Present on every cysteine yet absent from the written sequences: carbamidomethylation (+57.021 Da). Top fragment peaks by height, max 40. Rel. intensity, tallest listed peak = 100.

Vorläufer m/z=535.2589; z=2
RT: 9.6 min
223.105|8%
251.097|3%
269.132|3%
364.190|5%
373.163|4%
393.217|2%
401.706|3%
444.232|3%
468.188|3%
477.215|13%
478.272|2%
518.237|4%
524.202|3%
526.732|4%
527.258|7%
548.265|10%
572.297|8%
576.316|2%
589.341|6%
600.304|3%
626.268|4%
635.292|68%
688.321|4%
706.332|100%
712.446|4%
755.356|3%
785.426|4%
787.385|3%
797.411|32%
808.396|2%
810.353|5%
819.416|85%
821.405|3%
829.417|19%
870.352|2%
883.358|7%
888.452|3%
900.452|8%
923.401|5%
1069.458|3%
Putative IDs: {"SYIASASQDK": "99%"}
Calculated monoisotopic mass: 1068.5088 Da
Mass error: -5.1 ppm
Intensity explained: 64%
Cleavages seen: 6 of 9
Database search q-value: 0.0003
Organism: Periconia digitata
Stretches of unproven order: S1-Y2, A6-Q8
Matched peaks: 548.265 = y5; 635.292 = y6; 706.332 = y7; 819.416 = y8; 251.097 = b2; 364.190 = b3; 808.396 = b8; 923.401 = b9; 373.163 = y3-NH3; 688.321 = y7-H2O; 401.706 = y8-NH3(2+); 223.105 = a2

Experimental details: Source species: Periconia digitata. Sample details: strain: Y3 (CNCM I-4278); material: mycelium. Cleaved with trypsin. The mass spectrometer was timsTOF Pro.